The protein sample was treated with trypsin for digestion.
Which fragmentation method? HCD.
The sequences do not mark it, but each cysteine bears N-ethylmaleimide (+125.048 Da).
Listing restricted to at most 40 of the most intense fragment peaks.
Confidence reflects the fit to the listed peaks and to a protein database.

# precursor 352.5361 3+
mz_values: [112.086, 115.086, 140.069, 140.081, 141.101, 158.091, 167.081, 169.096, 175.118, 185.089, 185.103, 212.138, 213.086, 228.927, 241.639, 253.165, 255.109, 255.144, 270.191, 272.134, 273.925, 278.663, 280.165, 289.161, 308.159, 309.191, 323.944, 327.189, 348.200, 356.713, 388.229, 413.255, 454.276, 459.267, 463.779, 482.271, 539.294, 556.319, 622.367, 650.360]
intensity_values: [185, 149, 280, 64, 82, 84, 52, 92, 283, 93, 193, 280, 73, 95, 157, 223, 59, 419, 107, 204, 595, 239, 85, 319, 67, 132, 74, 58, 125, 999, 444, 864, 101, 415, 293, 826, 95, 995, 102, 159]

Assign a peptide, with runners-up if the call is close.
1. ETLRPAVNR, 99%

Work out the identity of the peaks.
175.12 (y1), 289.16 (y2), 388.23 (y3), 459.27 (y4), 556.32 (y5), 278.66 (y5(2+)), 356.71 (y6(2+)), 413.26 (y7(2+)), 463.78 (y8(2+)), 158.09 (y1-NH3), 272.13 (y2-NH3), 539.29 (y5-NH3), 348.20 (y6-NH3(2+)), 213.09 (b2-H2O), 482.27 (b4-H2O), 241.64 (b4-H2O(2+)), 650.36 (b6-H2O), 141.10 (int(PA-CO)), 169.10 (int(PA)), 270.19 (int(LR)), 112.09 (imm. R-NH3)

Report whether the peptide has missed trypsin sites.
None present.